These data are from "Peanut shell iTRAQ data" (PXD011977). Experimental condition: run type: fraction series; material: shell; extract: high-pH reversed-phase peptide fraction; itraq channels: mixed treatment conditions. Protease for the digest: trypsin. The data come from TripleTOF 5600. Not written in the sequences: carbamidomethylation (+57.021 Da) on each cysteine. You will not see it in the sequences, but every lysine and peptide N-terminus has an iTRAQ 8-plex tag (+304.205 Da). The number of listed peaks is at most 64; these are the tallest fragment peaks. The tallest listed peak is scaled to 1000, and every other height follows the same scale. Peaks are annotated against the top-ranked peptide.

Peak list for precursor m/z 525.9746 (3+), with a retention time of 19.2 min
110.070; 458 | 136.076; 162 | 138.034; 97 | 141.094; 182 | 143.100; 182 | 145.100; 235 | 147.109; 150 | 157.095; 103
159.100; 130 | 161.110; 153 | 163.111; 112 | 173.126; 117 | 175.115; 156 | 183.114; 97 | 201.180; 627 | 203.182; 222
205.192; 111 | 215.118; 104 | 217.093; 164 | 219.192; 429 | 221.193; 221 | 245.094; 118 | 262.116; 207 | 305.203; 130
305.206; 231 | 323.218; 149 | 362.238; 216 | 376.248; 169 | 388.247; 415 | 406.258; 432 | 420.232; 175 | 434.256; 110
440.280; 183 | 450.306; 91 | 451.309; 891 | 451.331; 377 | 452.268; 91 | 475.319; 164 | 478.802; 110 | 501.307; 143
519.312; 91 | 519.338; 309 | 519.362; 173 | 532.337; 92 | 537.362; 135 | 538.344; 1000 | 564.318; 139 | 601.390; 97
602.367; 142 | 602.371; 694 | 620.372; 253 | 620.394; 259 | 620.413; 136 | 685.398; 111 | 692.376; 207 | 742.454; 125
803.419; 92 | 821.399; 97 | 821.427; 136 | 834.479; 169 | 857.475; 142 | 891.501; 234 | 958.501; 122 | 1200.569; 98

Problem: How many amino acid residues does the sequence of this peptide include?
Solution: Residue count: 9.

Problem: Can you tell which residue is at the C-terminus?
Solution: That is lysine (K).

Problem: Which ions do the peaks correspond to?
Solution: 451.309 [y1], 538.344 [y2], 742.454 [y4], 857.475 [y5], 406.258 [b1], 519.338 [b2], 620.394 [b3], 834.479 [b5], 891.501 [b6], 420.232 [y5-H2O²⁺], 602.371 [b3-H2O]

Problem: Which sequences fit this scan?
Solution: TLTVN(deam)GFSK
ID confidence: 0.99

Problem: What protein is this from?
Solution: Bifunctional aspartate aminotransferase and glutamate/aspartate-prephenate aminotransferase (Ahy_B03g063441, A0A444ZXS5), residues 243 to 251 (other genes whose proteins hold it: 1).

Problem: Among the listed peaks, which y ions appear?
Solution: y1, y2, y4 and y5.

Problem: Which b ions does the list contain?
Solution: b1, b2, b3, b5 and b6.

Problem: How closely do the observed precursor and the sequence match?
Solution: With a calculated m/z of 525.9783, the error comes to -6.9 ppm.